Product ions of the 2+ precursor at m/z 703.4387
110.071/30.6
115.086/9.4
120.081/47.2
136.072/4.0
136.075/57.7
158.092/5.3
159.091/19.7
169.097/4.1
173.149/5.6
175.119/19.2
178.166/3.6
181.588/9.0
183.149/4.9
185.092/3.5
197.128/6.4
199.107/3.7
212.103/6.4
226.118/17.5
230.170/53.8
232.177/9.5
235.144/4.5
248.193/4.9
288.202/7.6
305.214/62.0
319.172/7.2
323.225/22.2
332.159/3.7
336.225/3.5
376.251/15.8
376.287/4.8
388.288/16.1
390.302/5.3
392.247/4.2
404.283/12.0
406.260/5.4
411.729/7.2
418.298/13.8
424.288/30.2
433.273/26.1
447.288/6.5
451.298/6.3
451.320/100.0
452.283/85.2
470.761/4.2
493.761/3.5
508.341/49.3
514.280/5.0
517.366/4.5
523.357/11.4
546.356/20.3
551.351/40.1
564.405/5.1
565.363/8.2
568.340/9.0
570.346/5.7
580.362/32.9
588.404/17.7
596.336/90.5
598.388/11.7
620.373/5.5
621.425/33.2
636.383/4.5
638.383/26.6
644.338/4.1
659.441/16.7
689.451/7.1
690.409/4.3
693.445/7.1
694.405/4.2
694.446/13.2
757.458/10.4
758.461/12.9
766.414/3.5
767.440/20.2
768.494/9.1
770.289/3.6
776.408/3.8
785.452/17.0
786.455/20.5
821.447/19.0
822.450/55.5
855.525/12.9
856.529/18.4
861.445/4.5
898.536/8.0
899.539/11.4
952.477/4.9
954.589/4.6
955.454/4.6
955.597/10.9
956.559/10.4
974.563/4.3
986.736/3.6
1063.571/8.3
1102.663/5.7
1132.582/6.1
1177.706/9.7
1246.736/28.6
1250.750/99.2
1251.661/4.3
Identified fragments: 451.320 y1 +K[TMTpro]; 508.341 y2 +G; 621.425 y3 +L; 768.494 y4 +F; 855.525 y5 +S; 954.589 y6 +V; 452.283 b1 +[TMTpro]-F; 551.351 b2 +V; 638.383 b3 +S; 785.452 b4 +F; 898.536 b5 +L; 620.373 b3-H2O; 767.440 b4-H2O; 424.288 a1; 523.357 a2; 757.458 a4; 120.081 imm(F); 305.214 whole tag
Peptide candidates:
  [TMTpro]-FVSFLGK[TMTpro] 0.99
Mods: a TMTpro tag on the N-terminus and a TMTpro tag on K7
Calculated mass: 1404.8626 Da
Mass error: +0.2 ppm
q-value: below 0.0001
Source protein: Importin subunit alpha-1 (Kpna2, P52293)
Species: Mus musculus
Observed mass: 1404.863 Da
Stretches of unproven order: none

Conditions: The sample is from Mus musculus. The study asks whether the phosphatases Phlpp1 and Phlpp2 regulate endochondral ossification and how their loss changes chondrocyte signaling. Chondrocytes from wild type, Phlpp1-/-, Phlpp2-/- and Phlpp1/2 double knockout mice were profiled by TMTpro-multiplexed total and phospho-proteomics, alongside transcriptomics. Sample details: material: chondrocytes; extract: total protein (unenriched); fraction: 06. The digest was prepared with trypsin. Recorded on Orbitrap Fusion Lumos.